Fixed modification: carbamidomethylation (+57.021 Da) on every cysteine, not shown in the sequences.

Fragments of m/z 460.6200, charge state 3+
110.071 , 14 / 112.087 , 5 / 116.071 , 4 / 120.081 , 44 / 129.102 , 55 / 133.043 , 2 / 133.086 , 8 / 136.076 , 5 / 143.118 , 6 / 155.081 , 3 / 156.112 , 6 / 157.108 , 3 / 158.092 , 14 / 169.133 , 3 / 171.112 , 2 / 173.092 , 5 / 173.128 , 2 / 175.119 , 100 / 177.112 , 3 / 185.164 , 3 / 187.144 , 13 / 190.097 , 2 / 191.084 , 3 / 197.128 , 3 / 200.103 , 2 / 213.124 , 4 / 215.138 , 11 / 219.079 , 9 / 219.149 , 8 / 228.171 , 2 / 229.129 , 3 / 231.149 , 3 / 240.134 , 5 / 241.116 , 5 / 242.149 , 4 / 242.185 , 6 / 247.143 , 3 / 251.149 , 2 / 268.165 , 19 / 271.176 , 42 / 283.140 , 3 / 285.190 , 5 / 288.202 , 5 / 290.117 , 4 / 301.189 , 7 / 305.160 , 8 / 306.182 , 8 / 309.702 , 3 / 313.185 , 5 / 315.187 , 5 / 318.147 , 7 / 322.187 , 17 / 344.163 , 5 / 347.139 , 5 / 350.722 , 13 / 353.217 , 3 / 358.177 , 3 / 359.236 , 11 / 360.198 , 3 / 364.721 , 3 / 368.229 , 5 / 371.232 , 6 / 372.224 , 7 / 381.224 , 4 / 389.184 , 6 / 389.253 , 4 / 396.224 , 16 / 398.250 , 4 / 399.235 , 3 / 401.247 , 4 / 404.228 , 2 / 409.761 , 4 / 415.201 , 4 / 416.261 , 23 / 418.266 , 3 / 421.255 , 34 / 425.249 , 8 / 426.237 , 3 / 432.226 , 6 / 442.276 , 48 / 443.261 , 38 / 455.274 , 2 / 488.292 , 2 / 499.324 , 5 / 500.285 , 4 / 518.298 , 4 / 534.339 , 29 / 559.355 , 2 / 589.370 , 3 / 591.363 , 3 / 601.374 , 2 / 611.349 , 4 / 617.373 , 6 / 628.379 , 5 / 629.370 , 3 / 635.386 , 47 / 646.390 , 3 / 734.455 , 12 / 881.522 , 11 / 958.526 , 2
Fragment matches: 175.119 (y1), 322.187 (y2), 421.255 (y3), 534.339 (y4), 635.386 (y5), 734.455 (y6), 881.522 (y7), 371.232 (b3), 499.324 (b4), 646.390 (b5), 157.108 (y1-H2O), 158.092 (y1-NH3), 305.160 (y2-NH3), 404.228 (y3-NH3), 617.373 (y5-H2O), 240.134 (b2-H2O), 241.116 (b2-NH3), 353.217 (b3-H2O), 177.112 (b3-H2O 2+), 628.379 (b5-H2O), 629.370 (b5-NH3), 315.187 (b5-NH3 2+), 364.721 (b6-NH3 2+), 389.253 (LKF internal), 518.298 (ELKF internal), 112.087 (imm. R-NH3), 120.081 (imm. F)
Leading candidate: KELKFVTLVFR
How sure: 99%
Other possibilities: none close
Monoisotopic mass: 1378.8337 Da | Precursor mass error: +3.3 ppm | Matched intensity: 41% | Taxon: Homo sapiens | Precursor neutral mass: 1378.838 Da | Order taken from the database: K1-L3

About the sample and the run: The sample was prepared from Homo sapiens. Experimental condition: material: urine; clinical group: healthy; extract: protein fraction (ultrafiltration retentate, digested); fraction: fraction 7-9; method: LC-MS/MS, Q Exactive. Note that fragmentation was by HCD.